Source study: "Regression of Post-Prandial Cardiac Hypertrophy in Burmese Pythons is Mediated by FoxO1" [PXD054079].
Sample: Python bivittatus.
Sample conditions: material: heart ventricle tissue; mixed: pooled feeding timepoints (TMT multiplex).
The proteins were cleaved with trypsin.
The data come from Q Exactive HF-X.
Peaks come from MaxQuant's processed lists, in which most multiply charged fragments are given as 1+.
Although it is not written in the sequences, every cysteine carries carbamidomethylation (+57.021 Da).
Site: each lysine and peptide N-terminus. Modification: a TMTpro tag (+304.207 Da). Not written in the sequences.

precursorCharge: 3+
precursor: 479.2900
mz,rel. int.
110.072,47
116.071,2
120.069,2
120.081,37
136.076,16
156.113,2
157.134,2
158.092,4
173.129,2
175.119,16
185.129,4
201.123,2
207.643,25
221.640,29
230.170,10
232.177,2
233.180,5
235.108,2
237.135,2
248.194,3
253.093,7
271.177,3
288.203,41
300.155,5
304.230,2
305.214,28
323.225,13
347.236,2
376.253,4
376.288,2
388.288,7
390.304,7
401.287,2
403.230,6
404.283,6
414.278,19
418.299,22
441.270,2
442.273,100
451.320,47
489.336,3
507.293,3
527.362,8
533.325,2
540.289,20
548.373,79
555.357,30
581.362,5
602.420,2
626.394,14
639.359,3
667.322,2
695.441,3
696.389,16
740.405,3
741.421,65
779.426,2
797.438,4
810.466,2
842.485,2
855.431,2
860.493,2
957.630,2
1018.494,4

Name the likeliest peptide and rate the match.
- HLADFPK	0.99

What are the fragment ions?
451.320 y1 | 548.373 y2 | 695.441 y3 | 810.466 y4 | 442.273 b1 | 221.640 b1²⁺ | 555.357 b2 | 626.394 b3 | 741.421 b4 | 414.278 a1 | 527.362 a2 | 157.134 internal-LA-CO | 185.129 internal-LA | 300.155 internal-LAD | 110.072 Imm-H | 120.081 Imm-F | 305.214 tag ion